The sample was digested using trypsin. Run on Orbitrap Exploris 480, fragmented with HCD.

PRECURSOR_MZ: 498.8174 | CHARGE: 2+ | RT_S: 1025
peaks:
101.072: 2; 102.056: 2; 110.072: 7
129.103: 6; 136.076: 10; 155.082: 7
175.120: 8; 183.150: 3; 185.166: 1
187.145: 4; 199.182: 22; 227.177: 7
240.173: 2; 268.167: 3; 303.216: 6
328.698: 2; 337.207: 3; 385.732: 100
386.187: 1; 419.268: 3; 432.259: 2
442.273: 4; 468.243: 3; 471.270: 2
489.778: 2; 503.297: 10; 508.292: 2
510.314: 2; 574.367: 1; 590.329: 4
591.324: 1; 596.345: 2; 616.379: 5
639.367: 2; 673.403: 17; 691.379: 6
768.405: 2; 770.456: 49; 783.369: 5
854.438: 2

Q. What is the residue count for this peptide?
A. 9 residues.

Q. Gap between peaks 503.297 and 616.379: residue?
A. gap=113.082; residue=leucine or isoleucine (L/I); residue mass=113.084

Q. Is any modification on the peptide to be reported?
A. None to report.

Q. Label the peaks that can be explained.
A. 175.12 = y1; 303.22 = y2; 432.26 = y3; 503.30 = y4; 616.38 = y5; 673.40 = y6; 337.21 = y6^2; 770.46 = y7; 385.73 = y7^2; 442.27 = y8^2; 227.18 = b2; 199.18 = a2; 155.08 = int. PG; 268.17 = int. LPG; 596.35 = int. PGIAEK; 102.06 = imm E

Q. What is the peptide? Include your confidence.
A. LLPGIAEKR
Certainty: 99%

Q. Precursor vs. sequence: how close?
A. theoretical_mz=498.8137; error=+7.5 ppm.

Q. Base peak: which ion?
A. The annotation at m/z 385.732 is y7^2, which stands for the last 7 residues (PGIAEKR), charge 2+.

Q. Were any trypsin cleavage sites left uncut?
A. 1, on the C-terminal side of K8.

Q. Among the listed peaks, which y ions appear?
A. y1, y2, y3, y4, y5, y6, y7 and y8.